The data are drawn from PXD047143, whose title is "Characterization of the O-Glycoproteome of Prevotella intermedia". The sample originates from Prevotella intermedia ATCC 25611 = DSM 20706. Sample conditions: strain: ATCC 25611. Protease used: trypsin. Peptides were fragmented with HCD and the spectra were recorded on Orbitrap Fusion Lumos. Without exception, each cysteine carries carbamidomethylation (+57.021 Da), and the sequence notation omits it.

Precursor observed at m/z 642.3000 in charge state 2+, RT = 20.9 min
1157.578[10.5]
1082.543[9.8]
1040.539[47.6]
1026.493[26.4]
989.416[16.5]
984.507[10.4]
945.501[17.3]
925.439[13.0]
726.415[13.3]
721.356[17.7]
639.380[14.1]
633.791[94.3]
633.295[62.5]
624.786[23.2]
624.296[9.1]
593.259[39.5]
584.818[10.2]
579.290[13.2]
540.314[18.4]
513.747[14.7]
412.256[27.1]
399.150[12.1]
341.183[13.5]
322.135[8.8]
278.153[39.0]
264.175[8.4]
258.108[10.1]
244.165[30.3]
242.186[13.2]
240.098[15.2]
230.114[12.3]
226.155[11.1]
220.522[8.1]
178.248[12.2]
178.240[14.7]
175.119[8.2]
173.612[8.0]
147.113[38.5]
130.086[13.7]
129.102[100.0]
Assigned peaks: y1 +K (147.113), y2 +M (278.153), y5 +GEE (593.259), y6 +K (721.356), y8 +GF (925.439), y9 +T (1026.493), y9++ (513.747), b2 +QE (258.108), y1-H2O (129.102), y1-NH3 (130.086), b2-H2O (240.098), b4-NH3 (399.150), b9-NH3 (989.416), a2 (230.114), p-H2O++ (633.295), p-NH3++ (633.791)
Sequence: QETGFKGEEMK
Probability correct: 99%
Calculated mass: 1282.5864 Da | Backbone bonds with an ion: 6 of 10 | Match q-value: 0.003 | Neutral mass: 1282.585 Da | Termini: one end was not made by the enzyme | Order not fixed by the main ion series: Q1-E2, G4-F5, G7-E9